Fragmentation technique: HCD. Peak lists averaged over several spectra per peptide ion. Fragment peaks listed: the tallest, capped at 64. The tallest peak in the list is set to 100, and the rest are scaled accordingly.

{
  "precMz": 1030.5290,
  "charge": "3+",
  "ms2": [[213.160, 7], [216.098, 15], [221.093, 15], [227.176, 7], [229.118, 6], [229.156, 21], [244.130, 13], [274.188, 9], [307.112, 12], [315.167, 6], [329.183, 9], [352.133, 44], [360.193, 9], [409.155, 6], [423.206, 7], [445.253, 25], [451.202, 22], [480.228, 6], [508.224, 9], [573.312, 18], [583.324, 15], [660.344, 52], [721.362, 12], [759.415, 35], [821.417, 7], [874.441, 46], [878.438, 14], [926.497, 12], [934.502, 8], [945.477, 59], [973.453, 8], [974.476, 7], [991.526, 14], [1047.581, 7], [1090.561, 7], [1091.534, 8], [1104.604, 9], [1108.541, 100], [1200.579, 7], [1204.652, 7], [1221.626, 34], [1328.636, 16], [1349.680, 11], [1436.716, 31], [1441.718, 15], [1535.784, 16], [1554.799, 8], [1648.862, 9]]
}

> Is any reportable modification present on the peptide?
Yes, modified as follows: deamidation on N7.

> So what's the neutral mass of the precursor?
3088.565 Da, obtained as 3 × (m/z − 1.00728).

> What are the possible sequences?
GYMVGPN(deam)GPVNLQIIVSQLYADVSQGNVR (probable)

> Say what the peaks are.
274.188 y2
445.253 y4
573.312 y5
660.344 y6
759.415 y7
874.441 y8
945.477 y9
1108.541 y10
1221.626 y11
1349.680 y12
1436.716 y13
1535.784 y14
1648.862 y15
221.093 b2
352.133 b3
451.202 b4
508.224 b5
973.453 b10
1200.579 b12
1328.636 b13
1441.718 b14
1554.799 b15
423.206 a4
480.228 a5
213.160 internal IV
216.098 internal SQ
227.176 internal II
315.167 internal VSQ
329.183 internal SQL

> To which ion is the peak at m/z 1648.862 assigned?
m/z 1648.862 = y15; the last 15 residues (IVSQLYADVSQGNVR), charge 1+.

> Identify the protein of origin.
Uncharacterized lipoprotein YajG (yajG, P0ADA5), residues 92 to 120.